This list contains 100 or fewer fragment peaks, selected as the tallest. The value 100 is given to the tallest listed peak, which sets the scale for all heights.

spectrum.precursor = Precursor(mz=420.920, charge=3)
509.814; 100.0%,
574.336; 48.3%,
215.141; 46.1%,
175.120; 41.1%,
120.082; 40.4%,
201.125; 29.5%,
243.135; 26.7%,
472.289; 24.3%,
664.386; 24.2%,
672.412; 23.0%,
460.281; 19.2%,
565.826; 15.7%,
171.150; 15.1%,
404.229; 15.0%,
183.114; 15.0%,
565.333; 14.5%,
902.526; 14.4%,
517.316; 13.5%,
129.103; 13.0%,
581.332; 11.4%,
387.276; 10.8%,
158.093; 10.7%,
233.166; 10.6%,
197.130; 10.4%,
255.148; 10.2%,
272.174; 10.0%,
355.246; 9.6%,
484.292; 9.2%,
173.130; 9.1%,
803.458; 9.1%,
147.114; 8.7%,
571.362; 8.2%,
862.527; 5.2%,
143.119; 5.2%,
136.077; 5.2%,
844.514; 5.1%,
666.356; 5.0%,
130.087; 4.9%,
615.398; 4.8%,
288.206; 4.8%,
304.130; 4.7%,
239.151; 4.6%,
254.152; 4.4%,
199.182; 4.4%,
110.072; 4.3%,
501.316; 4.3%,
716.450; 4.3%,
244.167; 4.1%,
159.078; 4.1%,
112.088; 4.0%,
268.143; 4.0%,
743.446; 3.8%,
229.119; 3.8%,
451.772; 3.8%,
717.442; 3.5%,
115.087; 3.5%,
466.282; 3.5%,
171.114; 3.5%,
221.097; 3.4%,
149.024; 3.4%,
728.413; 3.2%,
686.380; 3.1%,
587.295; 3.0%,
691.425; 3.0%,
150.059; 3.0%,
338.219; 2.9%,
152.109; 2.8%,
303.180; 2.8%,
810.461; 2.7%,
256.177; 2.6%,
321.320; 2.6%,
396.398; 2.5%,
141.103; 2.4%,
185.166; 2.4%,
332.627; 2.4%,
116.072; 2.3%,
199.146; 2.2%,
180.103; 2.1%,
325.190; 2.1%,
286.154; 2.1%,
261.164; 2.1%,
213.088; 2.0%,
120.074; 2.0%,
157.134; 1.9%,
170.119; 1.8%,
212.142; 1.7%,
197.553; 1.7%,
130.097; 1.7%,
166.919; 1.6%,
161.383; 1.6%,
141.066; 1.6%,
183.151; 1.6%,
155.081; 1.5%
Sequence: LERVVFLTGAR
Confidence: 0.99
Modifications: none
Elemental formula: C57H97N17O15
Bond coverage: 8 of 10
Protein match: Chondroitin sulfate synthase 2 (CHPF, Q8IZ52)
Position in protein: 145-155
Species: Homo sapiens
Order not fixed by the main ion series: G9-A10
Ions assigned:
- y1, 175.120
- y3, 303.180
- y4, 404.229
- y5, 517.316
- y6, 664.386
- y8, 862.527
- y9 2+, 509.814
- y10 2+, 574.336
- b2, 243.135
- y1-NH3, 158.093
- y3-NH3, 286.154
- y8-H2O, 844.514
- y10-H2O 2+, 565.333
- y10-NH3 2+, 565.826
- a2, 215.141
- TG-H2O internal, 141.066
- TG internal, 159.078
- VV-CO internal, 171.150
- VV internal, 199.146
- FL-CO internal, 233.166
- RV internal, 256.177
- FL internal, 261.164
- RVV internal, 355.246
- ERVV internal, 484.292
- Imm-R-NH3, 112.088
- Imm-F, 120.082

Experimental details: The sample comes from Homo sapiens. Digestion of the proteins employed trypsin. Frag. method: HCD.